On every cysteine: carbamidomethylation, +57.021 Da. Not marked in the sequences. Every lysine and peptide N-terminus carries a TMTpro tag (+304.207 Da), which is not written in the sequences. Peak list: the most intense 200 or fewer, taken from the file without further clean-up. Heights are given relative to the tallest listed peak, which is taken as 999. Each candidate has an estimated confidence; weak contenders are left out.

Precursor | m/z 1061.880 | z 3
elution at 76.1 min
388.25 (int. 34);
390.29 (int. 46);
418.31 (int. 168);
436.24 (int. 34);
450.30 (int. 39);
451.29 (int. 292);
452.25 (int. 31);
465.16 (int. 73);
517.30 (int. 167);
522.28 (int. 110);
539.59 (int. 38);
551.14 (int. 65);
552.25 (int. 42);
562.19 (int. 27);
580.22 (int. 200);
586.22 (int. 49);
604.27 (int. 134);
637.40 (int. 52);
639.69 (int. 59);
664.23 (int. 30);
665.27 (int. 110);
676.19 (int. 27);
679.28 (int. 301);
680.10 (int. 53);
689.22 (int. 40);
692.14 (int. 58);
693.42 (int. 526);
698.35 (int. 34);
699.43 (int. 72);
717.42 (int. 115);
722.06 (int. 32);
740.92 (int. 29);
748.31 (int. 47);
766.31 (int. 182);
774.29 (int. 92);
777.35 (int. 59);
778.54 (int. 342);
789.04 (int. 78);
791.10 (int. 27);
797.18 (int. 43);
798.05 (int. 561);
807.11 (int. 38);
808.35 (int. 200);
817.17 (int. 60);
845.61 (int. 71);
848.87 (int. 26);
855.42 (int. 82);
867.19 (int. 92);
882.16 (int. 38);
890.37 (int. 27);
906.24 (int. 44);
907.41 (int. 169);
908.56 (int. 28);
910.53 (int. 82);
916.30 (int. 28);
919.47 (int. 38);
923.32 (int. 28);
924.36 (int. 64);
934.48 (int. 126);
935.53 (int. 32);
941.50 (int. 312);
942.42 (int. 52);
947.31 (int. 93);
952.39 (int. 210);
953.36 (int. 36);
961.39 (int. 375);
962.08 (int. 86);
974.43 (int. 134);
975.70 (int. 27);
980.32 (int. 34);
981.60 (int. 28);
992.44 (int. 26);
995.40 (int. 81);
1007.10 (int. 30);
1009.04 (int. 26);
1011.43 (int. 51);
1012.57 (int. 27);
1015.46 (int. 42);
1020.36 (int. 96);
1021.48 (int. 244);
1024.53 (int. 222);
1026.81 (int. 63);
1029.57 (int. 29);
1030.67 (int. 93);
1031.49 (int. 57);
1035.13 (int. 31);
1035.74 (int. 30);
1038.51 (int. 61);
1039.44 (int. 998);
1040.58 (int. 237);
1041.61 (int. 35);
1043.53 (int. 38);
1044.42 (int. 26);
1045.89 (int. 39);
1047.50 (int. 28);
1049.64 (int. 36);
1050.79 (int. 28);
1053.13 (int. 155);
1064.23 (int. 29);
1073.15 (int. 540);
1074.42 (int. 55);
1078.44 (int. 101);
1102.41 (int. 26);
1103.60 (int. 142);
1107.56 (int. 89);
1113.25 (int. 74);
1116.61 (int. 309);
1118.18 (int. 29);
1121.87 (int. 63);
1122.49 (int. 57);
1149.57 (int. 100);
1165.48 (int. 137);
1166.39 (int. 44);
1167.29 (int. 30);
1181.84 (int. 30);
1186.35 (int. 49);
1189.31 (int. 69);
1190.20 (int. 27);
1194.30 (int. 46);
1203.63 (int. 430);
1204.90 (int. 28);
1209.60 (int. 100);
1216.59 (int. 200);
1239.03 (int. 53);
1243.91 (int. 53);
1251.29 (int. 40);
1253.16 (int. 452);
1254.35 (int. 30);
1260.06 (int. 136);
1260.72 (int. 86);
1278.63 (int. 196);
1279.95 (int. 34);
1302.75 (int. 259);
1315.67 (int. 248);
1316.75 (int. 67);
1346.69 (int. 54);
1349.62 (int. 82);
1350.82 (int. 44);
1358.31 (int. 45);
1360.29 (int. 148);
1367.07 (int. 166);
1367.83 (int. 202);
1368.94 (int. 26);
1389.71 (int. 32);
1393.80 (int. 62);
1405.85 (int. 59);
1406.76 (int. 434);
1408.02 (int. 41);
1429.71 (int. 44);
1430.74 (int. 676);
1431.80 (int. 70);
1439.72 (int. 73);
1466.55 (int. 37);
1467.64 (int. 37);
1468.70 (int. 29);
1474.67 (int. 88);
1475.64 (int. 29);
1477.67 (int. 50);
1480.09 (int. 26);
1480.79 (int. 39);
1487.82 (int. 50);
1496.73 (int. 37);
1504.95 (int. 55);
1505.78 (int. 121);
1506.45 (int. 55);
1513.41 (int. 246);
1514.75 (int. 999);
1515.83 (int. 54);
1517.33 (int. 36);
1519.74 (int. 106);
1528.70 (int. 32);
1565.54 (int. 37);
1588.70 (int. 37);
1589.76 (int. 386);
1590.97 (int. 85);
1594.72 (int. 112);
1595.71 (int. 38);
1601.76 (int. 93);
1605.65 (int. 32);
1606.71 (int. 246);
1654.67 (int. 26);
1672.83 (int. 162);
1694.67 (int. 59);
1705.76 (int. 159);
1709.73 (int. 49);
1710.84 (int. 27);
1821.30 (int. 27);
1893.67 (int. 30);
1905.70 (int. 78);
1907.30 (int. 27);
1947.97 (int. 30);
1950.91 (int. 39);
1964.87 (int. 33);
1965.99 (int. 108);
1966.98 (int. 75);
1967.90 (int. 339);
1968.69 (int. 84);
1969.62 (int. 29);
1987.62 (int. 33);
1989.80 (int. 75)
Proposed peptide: CSLTWSPPLQDGGSDISHYVVEK
Match confidence: 99%
PTMs: only the fixed ones
Formula: C129[13C]14H221N31[15N]4O44S
Intensity explained: 43%
From protein: Titin (TTN, Q8WZ42)
Position in protein: 24663-24685
Precursor neutral mass: 3182.618 Da
Residues whose order the peaks leave open: S2-L3
Annotation: b6 (1039.44), y12^2 (798.05), y17^2 (1073.15), b20^2 (1253.16), b19^2 (1203.63), b11 (1589.76), y4 (778.54), y5 (941.50), y18^2 (1116.61), y3 (679.28), y1 (451.29), b21^2 (1302.75), b6-H2O (1021.48), b6 M+1 (1040.58), y16^2 (1024.53), b5 (952.39), y2 (580.22), y8 (1278.63), b4 (766.31), y22^3 (907.41), b22^2 (1367.07), y22^2 (1360.29), y7 (1165.48), y20^2 (1260.06), b5-H2O (934.48), y12 (1594.72), b3 (665.27), y11-H2O (1519.74), y6 (1078.44), y19^2 (1209.60), y18-H2O^2 (1107.56), b10 (1474.67), y14-H2O^2 (910.53), y13^2 (855.42), b1 (465.16), y9 (1393.80), b9 (1346.69), y3 M+1 (680.10), y5 M+1 (942.42), y13 (1709.73), b4-H2O (748.31), y7 M+1 (1166.39), y10 (1480.79), y15 (1950.91), y12 M+1 (1595.71), y14^2 (919.47), b5-H2O M+1 (935.53), y1 M+1 (452.25), b10 M+1 (1475.64), y13 M+1 (1710.84)

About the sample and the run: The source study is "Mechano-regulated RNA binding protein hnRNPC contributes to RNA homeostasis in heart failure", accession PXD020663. In terms of species, the sample is from Homo sapiens. The protease used was trypsin. Tandem mass spectra were obtained on Orbitrap Fusion Lumos by means of CID fragmentation. The fragment scans are low resolution (about ±0.5 m/z).